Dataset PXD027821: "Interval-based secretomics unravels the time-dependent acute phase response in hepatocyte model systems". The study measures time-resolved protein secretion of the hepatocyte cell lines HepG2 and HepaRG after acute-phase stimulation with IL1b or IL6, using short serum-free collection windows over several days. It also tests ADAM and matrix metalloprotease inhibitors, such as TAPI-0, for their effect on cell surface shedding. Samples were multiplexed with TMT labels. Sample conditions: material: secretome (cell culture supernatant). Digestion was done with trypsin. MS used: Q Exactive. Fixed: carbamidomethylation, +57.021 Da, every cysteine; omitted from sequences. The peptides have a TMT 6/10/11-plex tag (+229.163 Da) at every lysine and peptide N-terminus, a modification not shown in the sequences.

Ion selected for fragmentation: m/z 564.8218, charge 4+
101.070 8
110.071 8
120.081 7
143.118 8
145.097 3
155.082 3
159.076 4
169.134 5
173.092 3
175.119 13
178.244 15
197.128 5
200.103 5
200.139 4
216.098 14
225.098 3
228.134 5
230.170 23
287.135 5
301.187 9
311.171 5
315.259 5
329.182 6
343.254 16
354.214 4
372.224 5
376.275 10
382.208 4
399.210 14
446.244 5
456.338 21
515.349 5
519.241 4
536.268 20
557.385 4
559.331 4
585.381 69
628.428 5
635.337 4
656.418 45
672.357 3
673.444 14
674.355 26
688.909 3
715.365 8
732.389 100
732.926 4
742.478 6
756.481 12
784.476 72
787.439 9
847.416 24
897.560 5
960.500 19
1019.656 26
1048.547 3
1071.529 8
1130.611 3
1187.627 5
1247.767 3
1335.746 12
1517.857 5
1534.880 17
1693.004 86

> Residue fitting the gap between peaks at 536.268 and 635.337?
The observed gap, 99.069, agrees with the residue mass of valine (V), 99.068.

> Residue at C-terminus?
R, arginine.

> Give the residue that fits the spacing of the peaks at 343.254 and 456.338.
A gap of 113.084 fits leucine or isoleucine (L/I), residue mass 113.084.

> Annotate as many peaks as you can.
175.119 y_1
399.210 y_3
536.268 y_4
635.337 y_5
732.389 y_6
847.416 y_7
960.500 y_8
1130.611 y_10
1187.627 y_11
343.254 b_1
456.338 b_2
585.381 b_3
656.418 b_4
784.476 b_5
897.560 b_6
519.241 y_4-17
715.365 y_6-17
315.259 a_1
557.385 a_3
756.481 a_5
145.097 internal AT-28
155.082 internal AT-18
159.076 internal TG
169.134 internal PV-28
173.092 internal AT
197.128 internal PV
200.103 internal AQ
216.098 internal TGG
225.098 internal HS
228.134 internal GGI
287.135 internal ATGG
329.182 internal TGGI
101.070 Q immonium
110.071 H immonium
230.170 tag ion

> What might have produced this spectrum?
LLEAQIATGGIIDPVHSHR (confidence 99%)

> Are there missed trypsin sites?
Missed sites: 0.

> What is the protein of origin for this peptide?
Plectin (PLEC, Q15149), residues 3601 to 3619; number of other genes with the same peptide: 1.

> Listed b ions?
b1, b2, b3, b4, b5 and b6.